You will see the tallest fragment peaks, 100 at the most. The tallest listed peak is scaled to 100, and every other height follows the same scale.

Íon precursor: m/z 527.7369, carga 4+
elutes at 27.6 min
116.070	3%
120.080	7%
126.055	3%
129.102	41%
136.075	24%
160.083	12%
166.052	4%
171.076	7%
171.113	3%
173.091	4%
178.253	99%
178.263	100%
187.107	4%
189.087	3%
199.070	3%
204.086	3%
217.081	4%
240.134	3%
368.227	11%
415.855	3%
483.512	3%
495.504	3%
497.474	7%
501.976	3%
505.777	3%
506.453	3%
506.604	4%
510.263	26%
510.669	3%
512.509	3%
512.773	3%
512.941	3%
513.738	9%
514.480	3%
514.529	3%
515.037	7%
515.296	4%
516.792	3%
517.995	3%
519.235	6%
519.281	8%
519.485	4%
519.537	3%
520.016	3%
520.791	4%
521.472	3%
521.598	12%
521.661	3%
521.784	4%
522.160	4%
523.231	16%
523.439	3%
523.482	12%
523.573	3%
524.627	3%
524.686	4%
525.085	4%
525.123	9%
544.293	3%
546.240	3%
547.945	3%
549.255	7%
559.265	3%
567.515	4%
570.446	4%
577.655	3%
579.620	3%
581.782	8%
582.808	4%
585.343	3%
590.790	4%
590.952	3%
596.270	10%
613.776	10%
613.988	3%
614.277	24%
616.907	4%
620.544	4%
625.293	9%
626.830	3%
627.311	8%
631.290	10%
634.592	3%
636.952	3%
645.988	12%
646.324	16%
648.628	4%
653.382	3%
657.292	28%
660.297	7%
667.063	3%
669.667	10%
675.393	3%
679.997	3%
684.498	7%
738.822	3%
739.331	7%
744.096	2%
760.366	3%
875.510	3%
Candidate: ESSEKAYSEAHEISKEHM(ox)
Certainty: 0.98
Other contenders: none close
Elemental formula: C87H134N24O35S
Precursor mass error: +1.0 ppm
Share of listed intensity explained: 22%
Backbone bonds with an ion: 10 of 17
Assignments:
m/z 136.075: imm Y
m/z 166.052: y1
m/z 189.087: a2
m/z 199.070: b2-H2O
m/z 217.081: b2
m/z 513.738: y8²⁺
m/z 523.231: parent-H2O⁴⁺
m/z 523.482: parent-NH3⁴⁺
m/z 549.255: y9²⁺
m/z 559.265: y14³⁺
m/z 613.776: y10²⁺
m/z 614.277: b6-H2O
m/z 625.293: y11-CH4SO²⁺
m/z 631.290: y16³⁺
m/z 657.292: y11²⁺
m/z 660.297: y17³⁺
m/z 738.822: y12²⁺
m/z 760.366: y6

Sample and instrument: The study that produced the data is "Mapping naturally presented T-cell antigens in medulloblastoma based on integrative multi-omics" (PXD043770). Organism of origin: Homo sapiens. Conditions of this sample: material: brain tumor tissue; clinical group: medulloblastoma; extract: HLA class II immunoprecipitation (Tü39 and L243). The peptides were analyzed without enzymatic digestion. The spectra come from Orbitrap Fusion Lumos, and fragmentation was by HCD.